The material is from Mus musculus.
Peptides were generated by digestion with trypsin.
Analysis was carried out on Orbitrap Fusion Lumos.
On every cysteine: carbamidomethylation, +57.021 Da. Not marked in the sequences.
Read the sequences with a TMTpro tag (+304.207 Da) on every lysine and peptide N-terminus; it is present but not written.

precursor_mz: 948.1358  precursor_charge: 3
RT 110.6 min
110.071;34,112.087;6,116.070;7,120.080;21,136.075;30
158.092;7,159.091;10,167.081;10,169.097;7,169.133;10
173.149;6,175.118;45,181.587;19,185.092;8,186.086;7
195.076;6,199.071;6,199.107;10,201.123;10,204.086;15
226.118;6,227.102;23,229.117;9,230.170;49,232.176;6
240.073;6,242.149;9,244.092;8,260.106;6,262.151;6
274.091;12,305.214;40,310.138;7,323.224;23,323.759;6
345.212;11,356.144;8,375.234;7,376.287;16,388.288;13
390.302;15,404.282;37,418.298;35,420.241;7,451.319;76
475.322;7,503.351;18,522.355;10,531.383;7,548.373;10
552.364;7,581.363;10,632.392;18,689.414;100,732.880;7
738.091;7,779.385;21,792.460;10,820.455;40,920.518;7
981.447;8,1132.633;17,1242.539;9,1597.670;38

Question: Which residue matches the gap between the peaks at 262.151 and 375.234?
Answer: The match is leucine or isoleucine (L/I): gap 113.083, residue mass 113.084.

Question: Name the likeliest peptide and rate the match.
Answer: VVEGMQLALPEESSSSDSMWLSR
Probability correct: 99%
Close rivals: none

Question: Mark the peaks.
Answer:
112.09,R-17 immonium
158.09,y1-17
159.09,W immonium
175.12,y1
262.15,y2
305.21,intact tag
356.14,int PEE
375.23,y3
376.29,a1
404.28,b1
503.35,b2
632.39,b3
689.41,b4
779.39,y6
792.46,a5
820.46,b5
981.45,y8
1132.63,b8
1242.54,y11
1597.67,y14